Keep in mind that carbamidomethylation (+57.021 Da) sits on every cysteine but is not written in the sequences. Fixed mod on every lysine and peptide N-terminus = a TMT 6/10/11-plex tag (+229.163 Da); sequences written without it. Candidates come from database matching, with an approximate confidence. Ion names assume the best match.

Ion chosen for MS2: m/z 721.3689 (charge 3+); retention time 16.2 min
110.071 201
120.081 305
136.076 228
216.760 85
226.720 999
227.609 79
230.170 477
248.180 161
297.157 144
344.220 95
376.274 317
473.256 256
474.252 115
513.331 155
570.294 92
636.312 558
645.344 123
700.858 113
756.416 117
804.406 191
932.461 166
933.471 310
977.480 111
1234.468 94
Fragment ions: 376.274 -> y_1, 513.331 -> y_2, 756.416 -> y_4, 473.256 -> b_2, 636.312 -> b_3, 804.406 -> b_5, 932.461 -> b_6, 297.157 -> int(PAQ), 110.071 -> immonium H, 120.081 -> immonium F, 136.076 -> immonium Y, 230.170 -> intact tag, 474.252 -> b_2 isotope
Leading candidate: NEYPAQVFNNENHK
Estimated probability: 0.99
Modifications: only the fixed ones | Elemental formula: C90[13C]8H146N24[15N]2O29 | Theoretical neutral mass: 2161.0958 Da | Error: -5.1 ppm | Bonds covered: 7 of 13 | Precursor neutral mass: 2161.085 Da

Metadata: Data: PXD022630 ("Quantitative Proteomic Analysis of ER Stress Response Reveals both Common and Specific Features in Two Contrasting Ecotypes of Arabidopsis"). Sample source (organism): Arabidopsis thaliana. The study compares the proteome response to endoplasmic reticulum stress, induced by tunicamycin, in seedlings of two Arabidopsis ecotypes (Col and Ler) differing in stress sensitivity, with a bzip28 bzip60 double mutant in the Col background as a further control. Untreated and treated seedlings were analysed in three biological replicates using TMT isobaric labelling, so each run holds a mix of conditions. The sample: material: whole seedlings. The peptides come from proteins digested with trypsin. Fragmentation by HCD; spectra measured on Q Exactive.